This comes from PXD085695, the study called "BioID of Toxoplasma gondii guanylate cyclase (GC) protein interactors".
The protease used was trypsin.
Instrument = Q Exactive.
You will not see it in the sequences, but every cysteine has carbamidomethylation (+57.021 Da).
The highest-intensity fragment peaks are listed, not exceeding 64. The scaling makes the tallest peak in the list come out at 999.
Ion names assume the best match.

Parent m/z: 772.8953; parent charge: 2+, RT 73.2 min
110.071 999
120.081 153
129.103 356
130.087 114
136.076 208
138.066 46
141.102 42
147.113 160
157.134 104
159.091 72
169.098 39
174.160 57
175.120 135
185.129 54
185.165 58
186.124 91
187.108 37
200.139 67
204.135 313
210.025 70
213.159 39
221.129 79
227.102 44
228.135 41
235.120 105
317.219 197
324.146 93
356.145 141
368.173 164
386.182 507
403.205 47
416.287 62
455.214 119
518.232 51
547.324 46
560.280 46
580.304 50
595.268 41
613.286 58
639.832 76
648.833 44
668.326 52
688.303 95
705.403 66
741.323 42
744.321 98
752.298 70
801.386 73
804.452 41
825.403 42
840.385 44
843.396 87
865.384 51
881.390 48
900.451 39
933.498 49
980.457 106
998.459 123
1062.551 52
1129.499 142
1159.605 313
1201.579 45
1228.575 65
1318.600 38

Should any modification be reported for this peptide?
No, none to report.

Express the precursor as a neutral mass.
1543.776 Da, the result of (m/z minus 1.00728) times 2.

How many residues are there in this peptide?
Residues: 14.

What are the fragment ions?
[(147.113, "y1 +K"), (204.135, "y2 +G"), (317.219, "y3 +L"), (416.287, "y4 +V"), (547.324, "y5 +M"), (705.403, "y7 +SA"), (933.498, "y9 +EV"), (1062.551, "y10 +E"), (1159.605, "y11 +P"), (580.304, "y11^2"), (648.833, "y12^2 +H"), (386.182, "b3 +TFH"), (741.323, "b6 +PEE"), (840.385, "b7 +V"), (998.459, "b9 +SA"), (1129.499, "b10 +M"), (1228.575, "b11 +V"), (129.103, "y1-H2O"), (130.087, "y1-NH3"), (186.124, "y2-H2O"), (187.108, "y2-NH3"), (639.832, "y12-H2O^2"), (368.173, "b3-H2O"), (455.214, "b8-H2O^2"), (980.457, "b9-H2O"), (221.129, "a2"), (185.165, "VL-CO internal"), (213.159, "VL internal"), (227.102, "PE internal"), (235.120, "HP internal"), (356.145, "PEE internal"), (613.286, "PEEVSA internal"), (110.071, "imm. H"), (120.081, "imm. F")]

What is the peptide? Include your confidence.
  TFHPEEVSAMVLGK: high, 99%

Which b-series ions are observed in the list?
b3, b6, b7, b9, b10 and b11.